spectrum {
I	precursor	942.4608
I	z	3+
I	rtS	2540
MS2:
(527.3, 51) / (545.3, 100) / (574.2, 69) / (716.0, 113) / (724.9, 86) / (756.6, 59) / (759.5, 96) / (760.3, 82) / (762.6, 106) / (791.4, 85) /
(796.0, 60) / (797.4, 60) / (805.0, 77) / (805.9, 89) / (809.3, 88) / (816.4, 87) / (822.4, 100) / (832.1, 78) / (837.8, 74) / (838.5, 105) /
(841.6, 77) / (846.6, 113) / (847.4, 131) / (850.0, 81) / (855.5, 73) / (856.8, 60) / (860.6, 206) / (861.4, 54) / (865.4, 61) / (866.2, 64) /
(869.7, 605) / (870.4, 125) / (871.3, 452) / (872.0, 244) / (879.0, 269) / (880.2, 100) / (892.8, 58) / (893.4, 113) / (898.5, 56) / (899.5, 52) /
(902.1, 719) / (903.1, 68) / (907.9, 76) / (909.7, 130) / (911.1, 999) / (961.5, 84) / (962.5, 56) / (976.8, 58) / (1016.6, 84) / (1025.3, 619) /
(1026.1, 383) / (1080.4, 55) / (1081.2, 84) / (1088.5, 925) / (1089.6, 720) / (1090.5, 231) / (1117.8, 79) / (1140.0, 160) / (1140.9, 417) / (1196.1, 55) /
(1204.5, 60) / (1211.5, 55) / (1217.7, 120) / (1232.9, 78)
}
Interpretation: VDFGQTEPHTVLFHEPGSSSVWVGGR
ID confidence: 0.99
Chemical formula: C127H185N35O39
Calculated monoisotopic mass: 2824.3569 Da
Mass error: +1.3 ppm
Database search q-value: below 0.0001
Taxon: Homo sapiens
Residues whose order the peaks leave open: V1-D2, G4-Q5, T6-E7, P8-H9, T10-V11, L12-H14, P16-S18, S19-V21, W22-V23, G24-R26
Assigned peaks:
574.2: y5
805.0: b14^2+
822.4: y23^3+
846.6: b23^3+
847.4: y8
860.6: b15-18^2+
869.7: b15^2+
871.3: y24^3+
907.9: y17^2+
1025.3: y19^2+
1088.5: y11
1140.0: y21^2+
1211.5: b11
1217.7: y12
1232.9: y23^2+

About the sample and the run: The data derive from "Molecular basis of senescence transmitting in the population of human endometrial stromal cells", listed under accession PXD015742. The sample is from Homo sapiens. Experimental condition: strain: endometrial stromal cells from menstrual blood; material: conditioned medium (secretome); treatment: untreated (young control); medium: serum-free DMEM/F12, 16 h conditioning. Protease used: trypsin. MS used: LTQ Orbitrap Velos. Low-resolution MS/MS; allow 0.5 m/z on fragment masses.